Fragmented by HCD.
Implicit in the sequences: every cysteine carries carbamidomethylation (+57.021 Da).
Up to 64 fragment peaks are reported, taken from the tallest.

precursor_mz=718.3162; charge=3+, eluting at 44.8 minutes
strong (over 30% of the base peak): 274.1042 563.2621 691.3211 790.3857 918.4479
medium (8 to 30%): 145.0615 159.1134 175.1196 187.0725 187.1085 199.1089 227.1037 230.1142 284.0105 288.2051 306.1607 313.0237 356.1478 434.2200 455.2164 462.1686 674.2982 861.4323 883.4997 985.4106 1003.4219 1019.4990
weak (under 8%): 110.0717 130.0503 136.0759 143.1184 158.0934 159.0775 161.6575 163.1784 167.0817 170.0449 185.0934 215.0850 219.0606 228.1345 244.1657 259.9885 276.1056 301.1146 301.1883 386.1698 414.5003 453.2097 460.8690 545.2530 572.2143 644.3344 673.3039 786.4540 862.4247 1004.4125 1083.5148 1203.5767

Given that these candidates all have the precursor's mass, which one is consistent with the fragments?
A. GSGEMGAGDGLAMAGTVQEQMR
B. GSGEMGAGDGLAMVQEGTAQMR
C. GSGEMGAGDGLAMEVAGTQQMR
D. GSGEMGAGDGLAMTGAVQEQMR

The answer is D. Counting the matched b and y ions gives 10 for A, 7 for B, 7 for C and 12 for D.

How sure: 99%
Ions assigned:
- 145.0615: b2
- 158.0934: y1-NH3
- 159.0775: int(TG)
- 175.1196: y1
- 187.0725: int(GE)
- 228.1345: int(VQ)
- 230.1142: int(TGA)
- 274.1042: int(SGE)
- 301.1146: int(GAGD)
- 306.1607: y2
- 386.1698: int(QEQ)
- 434.2200: y3
- 462.1686: b5
- 545.2530: y4-H2O
- 563.2621: y4
- 572.2143: b7-H2O
- 673.3039: y5-H2O
- 674.2982: y5-NH3
- 691.3211: y5
- 790.3857: y6
- 861.4323: y7
- 918.4479: y8
- 985.4106: b12-H2O
- 1003.4219: b12
- 1019.4990: y9
- 1203.5767: y11-H2O